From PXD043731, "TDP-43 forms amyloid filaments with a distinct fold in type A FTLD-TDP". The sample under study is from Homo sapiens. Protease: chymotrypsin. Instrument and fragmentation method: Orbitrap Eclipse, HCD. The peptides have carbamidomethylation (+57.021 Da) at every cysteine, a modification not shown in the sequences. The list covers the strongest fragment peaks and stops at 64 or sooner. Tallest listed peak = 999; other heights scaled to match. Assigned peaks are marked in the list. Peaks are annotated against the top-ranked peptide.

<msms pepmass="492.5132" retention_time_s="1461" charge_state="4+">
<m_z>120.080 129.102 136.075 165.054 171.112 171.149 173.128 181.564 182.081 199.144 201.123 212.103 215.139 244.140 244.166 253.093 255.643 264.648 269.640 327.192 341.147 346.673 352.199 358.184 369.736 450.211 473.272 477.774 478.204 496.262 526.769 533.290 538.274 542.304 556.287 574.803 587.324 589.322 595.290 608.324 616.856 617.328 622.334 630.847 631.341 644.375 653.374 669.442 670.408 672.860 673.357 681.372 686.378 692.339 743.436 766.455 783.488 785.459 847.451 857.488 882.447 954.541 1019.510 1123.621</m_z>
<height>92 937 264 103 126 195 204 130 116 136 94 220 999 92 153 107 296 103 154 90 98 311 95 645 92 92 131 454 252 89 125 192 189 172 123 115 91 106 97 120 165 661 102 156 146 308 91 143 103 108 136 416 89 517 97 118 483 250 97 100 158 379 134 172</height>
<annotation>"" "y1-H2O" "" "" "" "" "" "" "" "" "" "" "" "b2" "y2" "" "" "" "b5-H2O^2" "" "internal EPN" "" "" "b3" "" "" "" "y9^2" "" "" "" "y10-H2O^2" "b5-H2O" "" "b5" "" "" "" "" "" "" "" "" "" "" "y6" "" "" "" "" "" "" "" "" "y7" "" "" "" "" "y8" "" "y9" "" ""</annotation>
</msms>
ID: SRNPTQSLEPNVGSKQPK
Match confidence: 99%
Formula: C82H139N27O29
Calculated monoisotopic mass: 1966.0232 Da
Error: +0.3 ppm
Matched intensity: 29%
Bond coverage: 8 of 17
Taxon: Homo sapiens
Measured neutral mass: 1966.024 Da